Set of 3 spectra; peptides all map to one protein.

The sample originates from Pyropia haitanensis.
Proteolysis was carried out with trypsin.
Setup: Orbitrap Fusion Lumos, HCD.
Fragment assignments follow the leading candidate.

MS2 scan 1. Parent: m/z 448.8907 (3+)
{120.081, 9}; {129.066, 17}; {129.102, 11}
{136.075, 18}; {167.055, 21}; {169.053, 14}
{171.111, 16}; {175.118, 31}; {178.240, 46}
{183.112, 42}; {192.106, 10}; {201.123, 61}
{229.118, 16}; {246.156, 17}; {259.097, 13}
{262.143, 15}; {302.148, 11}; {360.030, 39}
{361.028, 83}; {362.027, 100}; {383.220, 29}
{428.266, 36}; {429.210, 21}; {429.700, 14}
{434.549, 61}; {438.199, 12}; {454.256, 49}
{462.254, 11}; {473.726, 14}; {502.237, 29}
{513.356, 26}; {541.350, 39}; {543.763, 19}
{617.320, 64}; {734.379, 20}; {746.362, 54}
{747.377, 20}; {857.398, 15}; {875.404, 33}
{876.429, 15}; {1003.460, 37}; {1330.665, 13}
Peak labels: {"y1 +R": 175.118, "y2 +A": 246.156, "y3 +H": 383.220, "y4 +A": 454.256, "y5 +Y": 617.320, "y6 +E": 746.362, "y7 +E": 875.404, "y7^2+": 438.199, "y8^2+ +A": 473.726, "y9 +G": 1003.460, "y9^2+": 502.237, "b2 +EV": 229.118, "y7-18": 857.398, "a2": 201.123, "imm(Y)": 136.075}
Best candidate: EVIGAEEYAHAR
Certainty: almost certain

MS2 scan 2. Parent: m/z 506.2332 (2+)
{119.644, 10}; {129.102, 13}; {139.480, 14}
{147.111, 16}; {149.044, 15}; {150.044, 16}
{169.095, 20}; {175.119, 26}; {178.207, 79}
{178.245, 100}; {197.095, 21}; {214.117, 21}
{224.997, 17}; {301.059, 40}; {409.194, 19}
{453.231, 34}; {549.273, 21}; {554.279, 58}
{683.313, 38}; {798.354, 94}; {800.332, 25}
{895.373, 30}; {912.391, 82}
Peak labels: {"y1 +R": 175.119, "y3 +FM": 453.231, "y4 +T": 554.279, "y5 +E": 683.313, "y6 +D": 798.354, "y7 +N": 912.391, "b2 +VN": 214.117, "y7-17": 895.373, "b2-17": 197.095}
Best candidate: VNDETFMR
Certainty: almost certain

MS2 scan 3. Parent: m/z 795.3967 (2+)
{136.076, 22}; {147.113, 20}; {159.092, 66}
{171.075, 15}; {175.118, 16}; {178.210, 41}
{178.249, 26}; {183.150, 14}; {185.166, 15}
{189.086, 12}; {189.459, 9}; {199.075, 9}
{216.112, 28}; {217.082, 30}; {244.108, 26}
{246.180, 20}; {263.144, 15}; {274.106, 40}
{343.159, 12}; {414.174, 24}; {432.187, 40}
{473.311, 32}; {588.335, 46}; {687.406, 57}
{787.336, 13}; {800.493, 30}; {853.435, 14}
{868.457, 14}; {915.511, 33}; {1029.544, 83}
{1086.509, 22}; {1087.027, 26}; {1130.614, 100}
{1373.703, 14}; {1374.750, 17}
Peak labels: {"y1 +K": 147.113, "y2 +V": 246.180, "y4 +NL": 473.311, "y5 +D": 588.335, "y6 +V": 687.406, "y7 +I": 800.493, "y8 +D": 915.511, "y9 +N": 1029.544, "y10 +T": 1130.614, "y12 +GW": 1373.703, "b2 +TD": 217.082, "b3 +G": 274.106, "a2": 189.086, "internal GW-28": 216.112, "internal GW": 244.108, "internal NDI": 343.159, "imm(W)": 159.092}
Best candidate: TDGWTNDIVDNLVK
Certainty: almost certain

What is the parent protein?
Uncharacterized protein (I4F81_010497, A0ACC3CD36, Pyropia yezoensis).

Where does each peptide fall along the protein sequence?
VNDETFMR (115-122), EVIGAEEYAHAR (131-142), TDGWTNDIVDNLVK (143-156).

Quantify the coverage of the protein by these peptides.
Of 217 residues, they cover 34 (16%).